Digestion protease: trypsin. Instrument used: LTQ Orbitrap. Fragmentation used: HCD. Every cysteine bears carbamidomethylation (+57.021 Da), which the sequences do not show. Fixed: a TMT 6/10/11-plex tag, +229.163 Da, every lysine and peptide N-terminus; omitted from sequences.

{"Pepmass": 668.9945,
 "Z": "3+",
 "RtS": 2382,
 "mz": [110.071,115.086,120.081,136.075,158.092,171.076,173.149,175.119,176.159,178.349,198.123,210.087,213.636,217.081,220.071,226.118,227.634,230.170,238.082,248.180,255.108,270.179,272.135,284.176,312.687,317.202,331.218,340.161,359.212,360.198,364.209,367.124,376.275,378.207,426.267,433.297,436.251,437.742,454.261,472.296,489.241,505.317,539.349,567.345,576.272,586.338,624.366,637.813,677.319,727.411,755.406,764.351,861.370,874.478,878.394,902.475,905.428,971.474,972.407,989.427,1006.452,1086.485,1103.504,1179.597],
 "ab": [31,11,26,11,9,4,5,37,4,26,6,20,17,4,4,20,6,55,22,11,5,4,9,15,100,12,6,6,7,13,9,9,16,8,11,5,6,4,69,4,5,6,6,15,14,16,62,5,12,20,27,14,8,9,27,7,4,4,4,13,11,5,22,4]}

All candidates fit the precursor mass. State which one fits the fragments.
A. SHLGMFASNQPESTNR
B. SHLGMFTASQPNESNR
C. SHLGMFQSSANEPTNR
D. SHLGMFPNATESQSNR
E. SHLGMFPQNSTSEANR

E, that is, SHLGMFPQNSTSEANR. The number of matched b and y ions is 12 for A, 12 for B, 12 for C, 13 for D and 19 for E.

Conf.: confident, 99%
What each peak is: 110.07 imm. H, 120.08 imm. F, 158.09 y(1)-NH3, 175.12 y(1), 198.12 int PQ-CO, 217.08 int SE, 226.12 int PQ, 227.63 b(2)^2, 230.17 intact tag, 272.14 y(2)-NH3, 284.18 b(3)^2, 312.69 b(4)^2, 317.20 b(1), 340.16 int PQN, 360.20 y(3), 378.21 b(5)^2, 426.27 a(2), 436.25 b(2)-H2O, 454.26 b(2), 489.24 y(4), 539.35 a(3), 567.35 b(3), 576.27 y(5), 624.37 b(4), 677.32 y(6), 727.41 a(5), 755.41 b(5), 764.35 y(7), 861.37 y(8)-NH3, 874.48 a(6), 878.39 y(8), 902.48 b(6), 989.43 y(9)-NH3, 1006.45 y(9), 1086.49 y(10)-NH3, 1103.50 y(10)